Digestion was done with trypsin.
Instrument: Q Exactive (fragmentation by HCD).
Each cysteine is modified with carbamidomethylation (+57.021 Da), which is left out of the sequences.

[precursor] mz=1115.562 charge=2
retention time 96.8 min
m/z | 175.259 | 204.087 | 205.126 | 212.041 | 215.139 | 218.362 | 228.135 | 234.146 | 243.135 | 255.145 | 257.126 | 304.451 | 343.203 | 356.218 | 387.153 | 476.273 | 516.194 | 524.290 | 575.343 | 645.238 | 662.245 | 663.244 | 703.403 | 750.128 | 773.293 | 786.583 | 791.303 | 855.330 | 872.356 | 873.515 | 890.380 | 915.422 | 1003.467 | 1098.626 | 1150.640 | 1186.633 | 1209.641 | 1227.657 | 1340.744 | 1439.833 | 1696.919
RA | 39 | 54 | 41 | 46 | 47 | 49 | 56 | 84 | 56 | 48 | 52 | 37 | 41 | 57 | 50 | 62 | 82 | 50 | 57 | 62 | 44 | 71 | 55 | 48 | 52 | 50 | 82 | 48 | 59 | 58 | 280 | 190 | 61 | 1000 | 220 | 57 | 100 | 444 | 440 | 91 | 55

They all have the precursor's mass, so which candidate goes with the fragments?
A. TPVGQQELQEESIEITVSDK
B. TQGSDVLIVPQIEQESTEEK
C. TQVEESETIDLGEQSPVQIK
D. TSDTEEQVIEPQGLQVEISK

Answer: D, TSDTEEQVIEPQGLQVEISK.

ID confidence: 99%
Fragment ions: 1098.626: y10; 1227.657: y11; 1340.744: y12; 890.380: b8; 1209.641: y11-H2O; 1439.833: y13; 234.146: y2; 791.303: b7; 516.194: b5-H2O; 663.244: b6; 476.273: y4; 645.238: b6-H2O; 1003.467: b9; 872.356: b8-H2O; 873.515: y8; 575.343: y5; 228.135: internal QV; 243.135: internal IE; 1696.919: y15; 703.403: y6; 773.293: b7-H2O; 387.153: b4-H2O; 215.139: internal IE-CO